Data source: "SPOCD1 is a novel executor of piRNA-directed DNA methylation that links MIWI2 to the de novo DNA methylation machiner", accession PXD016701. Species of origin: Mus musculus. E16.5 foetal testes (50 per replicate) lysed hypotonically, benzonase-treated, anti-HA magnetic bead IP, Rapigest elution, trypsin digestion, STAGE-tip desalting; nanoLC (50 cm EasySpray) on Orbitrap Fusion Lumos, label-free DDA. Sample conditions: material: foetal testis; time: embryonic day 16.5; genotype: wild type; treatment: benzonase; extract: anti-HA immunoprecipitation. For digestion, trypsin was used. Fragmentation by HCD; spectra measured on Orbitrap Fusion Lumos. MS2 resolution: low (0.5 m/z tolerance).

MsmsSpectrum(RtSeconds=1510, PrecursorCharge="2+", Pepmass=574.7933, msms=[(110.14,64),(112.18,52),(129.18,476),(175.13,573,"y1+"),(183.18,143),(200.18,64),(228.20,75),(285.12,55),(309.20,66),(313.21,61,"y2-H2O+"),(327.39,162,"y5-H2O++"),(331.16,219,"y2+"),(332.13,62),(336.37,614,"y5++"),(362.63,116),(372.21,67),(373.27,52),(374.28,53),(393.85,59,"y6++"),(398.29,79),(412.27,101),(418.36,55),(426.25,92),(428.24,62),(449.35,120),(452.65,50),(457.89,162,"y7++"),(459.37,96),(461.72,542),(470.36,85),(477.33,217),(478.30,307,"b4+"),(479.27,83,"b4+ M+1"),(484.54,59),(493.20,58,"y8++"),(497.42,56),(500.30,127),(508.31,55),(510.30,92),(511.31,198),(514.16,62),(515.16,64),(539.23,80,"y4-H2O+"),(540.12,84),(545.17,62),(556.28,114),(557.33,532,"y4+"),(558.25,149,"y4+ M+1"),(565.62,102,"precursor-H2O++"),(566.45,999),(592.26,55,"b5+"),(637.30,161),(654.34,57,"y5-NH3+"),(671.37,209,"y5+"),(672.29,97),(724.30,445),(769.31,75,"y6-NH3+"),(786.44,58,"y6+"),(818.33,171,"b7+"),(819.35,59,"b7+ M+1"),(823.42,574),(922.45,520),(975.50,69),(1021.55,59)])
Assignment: YAKDNPERR, 99%
Elemental formula: C48H77N17O16
Monoisotopic mass: 1147.5734 Da
Error: -1.2 ppm
Cleavages seen: 7 of 8
Protein match: Heterogeneous nuclear ribonucleoprotein U-like protein 2 (Hnrnpul2, Q00PI9)
Protein's organism: Mus musculus
Observed mass: 1147.572 Da
Order taken from the database: P6-E7